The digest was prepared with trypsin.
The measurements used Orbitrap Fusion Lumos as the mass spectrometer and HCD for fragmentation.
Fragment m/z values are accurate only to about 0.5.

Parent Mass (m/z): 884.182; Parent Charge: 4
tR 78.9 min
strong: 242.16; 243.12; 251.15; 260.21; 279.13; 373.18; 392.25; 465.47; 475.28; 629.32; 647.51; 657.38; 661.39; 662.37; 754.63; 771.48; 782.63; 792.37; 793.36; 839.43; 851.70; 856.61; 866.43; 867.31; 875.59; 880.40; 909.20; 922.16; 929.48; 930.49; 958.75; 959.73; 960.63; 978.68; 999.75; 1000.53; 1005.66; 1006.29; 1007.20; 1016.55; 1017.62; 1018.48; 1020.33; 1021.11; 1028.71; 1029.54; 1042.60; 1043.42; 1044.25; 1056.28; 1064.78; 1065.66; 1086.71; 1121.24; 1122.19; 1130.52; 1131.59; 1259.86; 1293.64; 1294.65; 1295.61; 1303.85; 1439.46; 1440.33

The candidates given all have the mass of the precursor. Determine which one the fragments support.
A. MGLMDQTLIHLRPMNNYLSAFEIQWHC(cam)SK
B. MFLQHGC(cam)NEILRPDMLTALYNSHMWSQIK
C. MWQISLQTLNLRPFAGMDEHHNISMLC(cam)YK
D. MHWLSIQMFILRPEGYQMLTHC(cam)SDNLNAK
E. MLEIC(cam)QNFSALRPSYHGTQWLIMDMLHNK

(B)

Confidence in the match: confident
Matched peaks: 260.21 [y2]; 475.28 [y4]; 661.39 [y5]; 792.37 [y6]; 929.48 [y7]; 465.47 [y7 2+]; 1016.55 [y8]; 1130.52 [y9]; 1293.64 [y10]; 647.51 [y10 2+]; 1439.46 [y24 2+]; 1005.66 [y25 3+]; 279.13 [b2]; 392.25 [b3]; 657.38 [b5]; 856.61 [b14 2+]; 922.16 [b15 2+]; 978.68 [b16 2+]; 1064.78 [b18 2+]; 1121.24 [b19 2+]; 1259.86 [b21 2+]; 958.75 [b24 3+]; 242.16 [y2-H2O]; 243.12 [y2-NH3]; 251.15 [a2]; 662.37 [y5 iso1]; 793.36 [y6 iso1]; 1131.59 [y9 iso1]